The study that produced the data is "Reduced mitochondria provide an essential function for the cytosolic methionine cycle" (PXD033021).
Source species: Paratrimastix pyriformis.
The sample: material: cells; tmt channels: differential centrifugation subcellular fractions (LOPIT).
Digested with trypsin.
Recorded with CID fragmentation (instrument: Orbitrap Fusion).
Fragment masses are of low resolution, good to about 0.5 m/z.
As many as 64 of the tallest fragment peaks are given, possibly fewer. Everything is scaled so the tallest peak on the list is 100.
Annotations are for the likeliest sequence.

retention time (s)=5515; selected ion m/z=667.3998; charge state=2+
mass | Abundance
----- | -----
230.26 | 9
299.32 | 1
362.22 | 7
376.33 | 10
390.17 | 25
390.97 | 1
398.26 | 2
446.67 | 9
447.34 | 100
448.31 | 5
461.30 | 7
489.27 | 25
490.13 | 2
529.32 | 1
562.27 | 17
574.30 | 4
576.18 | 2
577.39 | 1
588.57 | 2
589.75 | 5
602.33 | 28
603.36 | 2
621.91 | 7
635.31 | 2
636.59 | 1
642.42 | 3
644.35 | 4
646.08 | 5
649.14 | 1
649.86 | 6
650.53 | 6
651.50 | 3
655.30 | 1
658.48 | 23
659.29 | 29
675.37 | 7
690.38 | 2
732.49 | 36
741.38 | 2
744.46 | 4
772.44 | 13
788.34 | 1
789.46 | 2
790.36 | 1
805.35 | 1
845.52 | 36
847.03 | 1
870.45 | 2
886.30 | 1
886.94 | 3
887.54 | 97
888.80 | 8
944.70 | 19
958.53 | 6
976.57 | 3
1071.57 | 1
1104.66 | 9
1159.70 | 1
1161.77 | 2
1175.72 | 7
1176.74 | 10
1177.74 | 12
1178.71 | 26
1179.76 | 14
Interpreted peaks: y2 (447.34) | b6 (887.54) | y5 (732.49) | y6 (845.52) | b4 (659.29) | b3 (602.33) | b2 (489.27) | b1 (390.17) | precursor-H2O^2 (658.48) | y7 (944.70) | y3 (562.27) | b5 (772.44) | y1 (376.33) | a2 (461.30) | a1 (362.22) | y4 (675.37) | b7 (958.53) | y2 isotope (448.31) | a5 (744.46) | a3 (574.30) | b3 isotope (603.36) | b2 isotope (490.13) | b1 isotope (390.97)
Rank 1: (+229.16)-C(+57.02)VLGLDAK(+229.16)
Estimated probability: 0.99
Other candidates: none close
Modified residues: a TMT 6/10/11-plex tag on the N-terminus, carbamidomethylation on C1 and a TMT 6/10/11-plex tag on K8 | Molecular formula: C53[13C]8H106N12[15N]2O16S | Precursor mass error: +0.7 ppm | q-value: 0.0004 | Measured neutral mass: 1332.785 Da | Residues whose order the peaks leave open: none